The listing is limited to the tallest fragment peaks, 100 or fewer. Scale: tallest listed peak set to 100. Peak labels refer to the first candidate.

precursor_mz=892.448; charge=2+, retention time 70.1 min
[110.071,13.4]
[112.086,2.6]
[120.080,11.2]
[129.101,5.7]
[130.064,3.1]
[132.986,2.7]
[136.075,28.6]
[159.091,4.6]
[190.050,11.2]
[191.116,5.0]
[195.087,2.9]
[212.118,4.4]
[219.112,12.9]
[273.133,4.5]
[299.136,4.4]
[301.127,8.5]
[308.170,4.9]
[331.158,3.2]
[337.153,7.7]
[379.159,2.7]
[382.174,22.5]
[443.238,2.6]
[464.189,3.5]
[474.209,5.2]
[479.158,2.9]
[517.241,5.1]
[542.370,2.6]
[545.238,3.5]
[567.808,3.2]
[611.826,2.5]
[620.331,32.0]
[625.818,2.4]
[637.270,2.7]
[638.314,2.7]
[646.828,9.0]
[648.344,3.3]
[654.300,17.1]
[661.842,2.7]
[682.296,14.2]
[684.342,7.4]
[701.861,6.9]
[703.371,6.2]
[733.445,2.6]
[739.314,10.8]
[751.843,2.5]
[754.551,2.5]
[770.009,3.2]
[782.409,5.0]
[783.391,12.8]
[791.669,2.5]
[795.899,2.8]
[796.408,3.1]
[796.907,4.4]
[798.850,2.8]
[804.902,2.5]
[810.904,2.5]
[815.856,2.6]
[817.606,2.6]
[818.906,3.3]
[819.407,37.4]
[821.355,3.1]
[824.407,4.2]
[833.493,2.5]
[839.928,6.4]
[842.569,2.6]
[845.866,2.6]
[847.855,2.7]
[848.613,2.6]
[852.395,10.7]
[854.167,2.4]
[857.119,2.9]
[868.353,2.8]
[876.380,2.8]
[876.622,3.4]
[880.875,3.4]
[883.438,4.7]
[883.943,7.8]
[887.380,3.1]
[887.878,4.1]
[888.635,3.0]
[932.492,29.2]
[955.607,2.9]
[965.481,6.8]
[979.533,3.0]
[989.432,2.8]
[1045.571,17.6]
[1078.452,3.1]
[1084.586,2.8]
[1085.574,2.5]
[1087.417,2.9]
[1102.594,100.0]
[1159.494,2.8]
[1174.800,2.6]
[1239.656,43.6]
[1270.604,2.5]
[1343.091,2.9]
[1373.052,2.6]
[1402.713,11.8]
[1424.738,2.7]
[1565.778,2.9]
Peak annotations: y3 +WSS = 379.159, y5 +RL = 648.344, y7 +GN = 819.407, y8 +L = 932.492, y9 +L = 1045.571, y10 +G = 1102.594, y11 +H = 1239.656, y11(2+) = 620.331, y12 +Y = 1402.713, y12(2+) = 701.861, y13 +Y = 1565.778, y13(2+) = 783.391, y14(2+) +A = 818.906, b2 +FA = 219.112, b3 +Y = 382.174, b4 +Y = 545.238, b5 +H = 682.296, b6 +G = 739.314, b7 +L = 852.395, b8 +L = 965.481, b11(2+) +GNR = 646.828, b12(2+) +L = 703.371, b13(2+) +W = 796.408, b14(2+) +S = 839.928, y10-H2O = 1084.586, y10-NH3 = 1085.574, b11-NH3(2+) = 638.314, a2 = 191.116, a4 = 517.241, a5 = 654.300, a7 = 824.407, precursor-H2O(2+) = 883.438, int. HG = 195.087, int. YH-CO = 273.133, int. YH = 301.127, int. HGL = 308.170, int. YYH = 464.189, imm H = 110.071, imm R-NH3 = 112.086, imm F = 120.080, imm Y = 136.075, imm W = 159.091, b13(2+) isotope = 796.907, precursor-H2O(2+) isotope = 883.943
Possible sequences:
1) FAYYHGLLGNRLWSS (99%)
Modified residues: none
Molecular formula: C85H118N22O21
Matched intensity: 75%
Bonds covered: 13 of 14
Neutral mass: 1782.881 Da
Residues whose order the peaks leave open: G9-N10

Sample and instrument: The sample was sourced from Homo sapiens. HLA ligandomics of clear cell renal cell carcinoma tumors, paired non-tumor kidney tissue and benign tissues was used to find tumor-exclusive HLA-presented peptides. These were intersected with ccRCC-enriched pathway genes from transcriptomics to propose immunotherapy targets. Which protease was used? None; the peptides were measured undigested. Acquisition details: instrument LTQ Orbitrap, fragmentation HCD.